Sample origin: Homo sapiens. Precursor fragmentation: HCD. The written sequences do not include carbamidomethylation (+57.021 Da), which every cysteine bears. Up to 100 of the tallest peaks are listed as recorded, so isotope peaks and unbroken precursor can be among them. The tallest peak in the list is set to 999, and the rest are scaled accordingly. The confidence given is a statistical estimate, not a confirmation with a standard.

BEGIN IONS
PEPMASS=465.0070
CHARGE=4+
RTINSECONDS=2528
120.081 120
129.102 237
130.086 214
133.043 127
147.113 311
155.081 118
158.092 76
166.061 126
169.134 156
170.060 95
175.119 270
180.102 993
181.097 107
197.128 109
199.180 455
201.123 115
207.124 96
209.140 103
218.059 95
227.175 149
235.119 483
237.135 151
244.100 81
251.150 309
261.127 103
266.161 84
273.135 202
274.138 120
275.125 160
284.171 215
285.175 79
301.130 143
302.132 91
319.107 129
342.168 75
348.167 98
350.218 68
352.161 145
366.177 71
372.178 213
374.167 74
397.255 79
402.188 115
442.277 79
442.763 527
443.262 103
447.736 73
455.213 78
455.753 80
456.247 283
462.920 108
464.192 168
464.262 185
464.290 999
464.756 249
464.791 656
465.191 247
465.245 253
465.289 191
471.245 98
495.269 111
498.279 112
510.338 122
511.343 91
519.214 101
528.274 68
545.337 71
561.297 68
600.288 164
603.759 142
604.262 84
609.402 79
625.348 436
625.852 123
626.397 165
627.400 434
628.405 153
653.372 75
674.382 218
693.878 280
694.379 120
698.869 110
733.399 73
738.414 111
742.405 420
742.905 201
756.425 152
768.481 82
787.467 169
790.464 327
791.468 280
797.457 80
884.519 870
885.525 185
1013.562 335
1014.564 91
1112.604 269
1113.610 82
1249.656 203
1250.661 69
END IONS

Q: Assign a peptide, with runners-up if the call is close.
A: ILM[+15.9949]PHHVEPLERLEK (99%)

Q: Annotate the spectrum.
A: {"129.102": "y1-H2O", "130.086": "y1-NH3", "147.113": "y1", "199.180": "a2", "227.175": "b2", "348.167": "int. HVE-H2O", "366.177": "int. HVE", "372.178": "int. PHH", "442.763": "y7++", "443.262": "y7++ 13C", "462.920": "y11+++", "471.245": "int. PHHV", "495.269": "y12+++", "498.279": "y8-H2O++", "519.214": "int. M[+15.9949]PHH", "528.274": "int. ERLE", "545.337": "y4", "600.288": "int. PHHVE", "625.348": "y10++", "625.852": "y10++ 13C", "674.382": "y5", "693.878": "y11++", "694.379": "y11++ 13C", "733.399": "y12-H2O++", "738.414": "int. PLERLE", "742.405": "y12++", "742.905": "y12++ 13C", "787.467": "y6", "884.519": "y7", "885.525": "y7 13C", "1013.562": "y8", "1014.564": "y8 13C"}

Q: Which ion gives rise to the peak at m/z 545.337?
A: At m/z 545.337: y4, corresponding to the last 4 residues (RLEK), charge 1+.

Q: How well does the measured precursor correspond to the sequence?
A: Calc. m/z 465.0067, error +0.6 ppm.

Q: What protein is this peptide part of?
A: Serpin H1 (SERPINH1, P50454), residues 269 to 283.